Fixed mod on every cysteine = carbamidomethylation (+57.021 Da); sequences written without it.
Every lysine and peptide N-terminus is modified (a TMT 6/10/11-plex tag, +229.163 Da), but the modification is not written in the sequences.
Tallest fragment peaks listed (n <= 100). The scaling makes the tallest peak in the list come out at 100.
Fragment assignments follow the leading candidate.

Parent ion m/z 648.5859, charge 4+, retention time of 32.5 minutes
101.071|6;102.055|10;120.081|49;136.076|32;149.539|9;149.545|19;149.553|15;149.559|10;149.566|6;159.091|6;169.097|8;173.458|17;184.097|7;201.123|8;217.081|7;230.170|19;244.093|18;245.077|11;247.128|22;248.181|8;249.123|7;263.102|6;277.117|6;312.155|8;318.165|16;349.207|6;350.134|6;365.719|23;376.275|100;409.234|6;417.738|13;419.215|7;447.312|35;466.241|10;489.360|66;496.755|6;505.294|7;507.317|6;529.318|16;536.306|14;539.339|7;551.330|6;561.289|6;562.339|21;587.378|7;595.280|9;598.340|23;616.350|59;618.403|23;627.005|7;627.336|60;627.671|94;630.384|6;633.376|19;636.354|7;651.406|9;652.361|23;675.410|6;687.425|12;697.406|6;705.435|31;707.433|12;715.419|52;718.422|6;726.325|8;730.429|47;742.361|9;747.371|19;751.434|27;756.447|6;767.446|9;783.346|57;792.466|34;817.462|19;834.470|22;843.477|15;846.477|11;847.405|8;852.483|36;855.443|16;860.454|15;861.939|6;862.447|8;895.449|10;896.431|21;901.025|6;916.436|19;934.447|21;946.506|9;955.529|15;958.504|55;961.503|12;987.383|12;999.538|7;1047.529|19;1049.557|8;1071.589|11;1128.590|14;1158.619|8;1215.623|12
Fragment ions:
376.275: y1+
489.360: y2+
618.403: y3+
705.435: y4+
792.466: y5+
955.529: y6+
529.318: b3+
616.350: b4+
715.419: b5+
843.477: b6+
958.504: b7+
1071.589: b8+
1158.619: b9+
687.425: y4-H2O+
598.340: b4-H2O+
697.406: b5-H2O+
350.134: internal-SFD
101.071: imm(Q)
102.055: imm(E)
120.081: imm(F)
136.076: imm(Y)
230.170: intact tag
Potential peptides:
1. LGESVQDLSSFDEYSSELK [99%]
Elemental formula: C108[13C]8H181N23[15N]2O41
Calculated monoisotopic mass: 2590.3056 Da
Precursor mass error: +3.4 ppm
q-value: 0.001
Protein match: V-type proton ATPase subunit H (ATP6V1H, Q9UI12)
Residues: 342-360
Residues the ladder does not order: L1-E3, S10-E13
Another precursor seems to contribute: WTSQDSLLGMEFSGR, charge 3, m/z 648.32; its peaks: y4+ 466.241, y5+ 595.280, y6+ 726.325, y7+ 783.346, y8+ 896.431, b6+ 934.447, b7+ 1047.529

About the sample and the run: Organism of origin: Homo sapiens. Recorded for this sample: material: sperm from semen; clinical group: normal. The proteins had been digested by trypsin. Fragmentation: HCD; instrument: Orbitrap Fusion.